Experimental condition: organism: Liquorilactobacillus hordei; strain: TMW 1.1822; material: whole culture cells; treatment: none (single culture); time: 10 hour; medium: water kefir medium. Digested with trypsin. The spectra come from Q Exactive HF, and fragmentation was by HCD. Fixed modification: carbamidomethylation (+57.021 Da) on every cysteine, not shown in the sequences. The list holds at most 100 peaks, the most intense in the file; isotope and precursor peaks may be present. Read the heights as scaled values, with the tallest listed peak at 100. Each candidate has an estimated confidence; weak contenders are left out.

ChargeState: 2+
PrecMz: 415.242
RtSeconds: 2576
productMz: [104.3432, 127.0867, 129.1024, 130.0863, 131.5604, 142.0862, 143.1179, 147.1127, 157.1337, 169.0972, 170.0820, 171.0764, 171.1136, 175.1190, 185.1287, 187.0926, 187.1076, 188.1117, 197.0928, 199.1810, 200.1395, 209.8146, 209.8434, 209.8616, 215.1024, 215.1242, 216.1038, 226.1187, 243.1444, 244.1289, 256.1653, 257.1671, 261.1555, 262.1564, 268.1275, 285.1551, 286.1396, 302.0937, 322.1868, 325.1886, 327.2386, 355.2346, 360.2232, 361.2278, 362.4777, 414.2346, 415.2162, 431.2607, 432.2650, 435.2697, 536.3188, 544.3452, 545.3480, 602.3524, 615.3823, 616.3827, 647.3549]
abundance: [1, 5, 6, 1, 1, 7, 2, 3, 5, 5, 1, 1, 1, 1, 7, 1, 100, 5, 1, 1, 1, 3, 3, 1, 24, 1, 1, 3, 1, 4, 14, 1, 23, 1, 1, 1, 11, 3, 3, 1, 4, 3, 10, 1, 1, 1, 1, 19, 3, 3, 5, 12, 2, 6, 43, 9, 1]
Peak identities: 147.1127 -> y1+; 261.1555 -> y2+; 360.2232 -> y3+; 431.2607 -> y4+; 544.3452 -> y5+; 615.3823 -> y6+; 215.1024 -> b2+; 286.1396 -> b3+; 129.1024 -> y1-H2O+; 130.0863 -> y1-NH3+; 243.1444 -> y2-H2O+; 244.1289 -> y2-NH3+; 197.0928 -> b2-H2O+; 268.1275 -> b3-H2O+; 187.1076 -> a2+; 143.1179 -> VA-CO internal; 157.1337 -> AL-CO internal; 171.1136 -> VA internal; 185.1287 -> AL internal; 256.1653 -> ALA internal; 285.1551 -> AVN internal; 355.2346 -> VALA internal; 188.1117 -> a2+ isotope; 216.1038 -> b2+ isotope; 257.1671 -> ALA internal isotope; 262.1564 -> y2+ isotope; 361.2278 -> y3+ isotope; 432.2650 -> y4+ isotope; 545.3480 -> y5+ isotope; 616.3827 -> y6+ isotope
Candidate: DVALAVNK
Estimated confidence: confident
Theoretical neutral mass: 828.4705 Da | Bond coverage: 6 of 7 | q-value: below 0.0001 | Source protein: Phenylalanine--tRNA ligase beta subunit (pheT, A0A3Q8C9C8) | Protein positions: 717-724 | Taxon: Liquorilactobacillus hordei | Neutral mass: 828.469 Da